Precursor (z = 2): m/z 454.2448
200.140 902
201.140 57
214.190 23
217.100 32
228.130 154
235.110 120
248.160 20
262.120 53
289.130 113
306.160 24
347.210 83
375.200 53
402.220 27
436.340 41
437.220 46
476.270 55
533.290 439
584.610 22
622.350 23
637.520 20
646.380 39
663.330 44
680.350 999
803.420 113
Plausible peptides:
* NIFGGIMR	0.95
Elemental formula: C40H66N12O10S
Precursor mass error: +0.5 ppm
Matched intensity: 84%
Bonds covered: 4 of 7
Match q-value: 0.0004
From protein: Succinate--CoA ligase [ADP-forming] subunit beta, mitochondrial (Sucla2, A0A8I6A1U8)
Protein's organism: Rattus norvegicus
Neutral mass: 906.475 Da
Peptide ends: one end was not made by the enzyme
Residues whose order the peaks leave open: N1-I2, G5-I6, M7-R8
Fragment ions: {"a2": 200.140, "b2": 228.130, "int. FGG": 262.120, "y2-NH3": 289.130, "y2": 306.160, "a3": 347.210, "b3": 375.200, "y3-NH3": 402.220, "y4": 476.270, "y5": 533.290, "y6-NH3": 663.330, "y6": 680.350}

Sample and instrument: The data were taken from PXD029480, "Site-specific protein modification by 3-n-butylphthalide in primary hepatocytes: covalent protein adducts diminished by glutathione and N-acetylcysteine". Source organism: Rattus norvegicus. The digestion used trypsin. Acquired on Q Exactive HF-X.